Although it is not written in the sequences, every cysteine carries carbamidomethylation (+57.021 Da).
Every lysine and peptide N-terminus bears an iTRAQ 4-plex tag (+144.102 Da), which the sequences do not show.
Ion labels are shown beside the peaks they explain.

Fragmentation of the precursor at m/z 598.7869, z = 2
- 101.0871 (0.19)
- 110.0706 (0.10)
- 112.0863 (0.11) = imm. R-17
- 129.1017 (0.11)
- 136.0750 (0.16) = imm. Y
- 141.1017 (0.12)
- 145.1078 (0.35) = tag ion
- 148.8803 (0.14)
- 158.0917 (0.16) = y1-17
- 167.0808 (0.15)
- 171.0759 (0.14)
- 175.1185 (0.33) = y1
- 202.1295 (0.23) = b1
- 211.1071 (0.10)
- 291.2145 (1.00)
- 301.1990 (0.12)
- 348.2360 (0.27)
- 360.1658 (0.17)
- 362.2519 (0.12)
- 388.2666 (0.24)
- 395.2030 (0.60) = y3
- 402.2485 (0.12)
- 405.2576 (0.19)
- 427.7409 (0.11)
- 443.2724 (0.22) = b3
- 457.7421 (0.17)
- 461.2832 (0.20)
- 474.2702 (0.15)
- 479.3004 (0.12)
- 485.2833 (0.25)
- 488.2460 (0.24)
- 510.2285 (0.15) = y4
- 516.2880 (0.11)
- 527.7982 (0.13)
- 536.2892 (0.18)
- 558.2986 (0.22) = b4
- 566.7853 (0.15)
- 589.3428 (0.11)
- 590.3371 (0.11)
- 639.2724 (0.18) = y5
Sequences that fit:
- GLQDEDGYR	confident
Molecular formula: C47[13C]3H77N14[15N]O19; Calculated monoisotopic mass: 1195.5591 Da; Error: +0.1 ppm; Explained intensity: 34%; Bonds covered: 6 of 8; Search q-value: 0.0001; Residues the ladder does not order: L2-Q3, G7-Y8

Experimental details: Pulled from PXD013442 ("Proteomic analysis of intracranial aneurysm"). The sample material stems from Homo sapiens. Experimental condition: material: brain vessel tissue; groups in itraq mix: control and three intracranial aneurysm subgroups (pooled). Digestion was done with trypsin. Spectra from LTQ Orbitrap, fragmentation method HCD.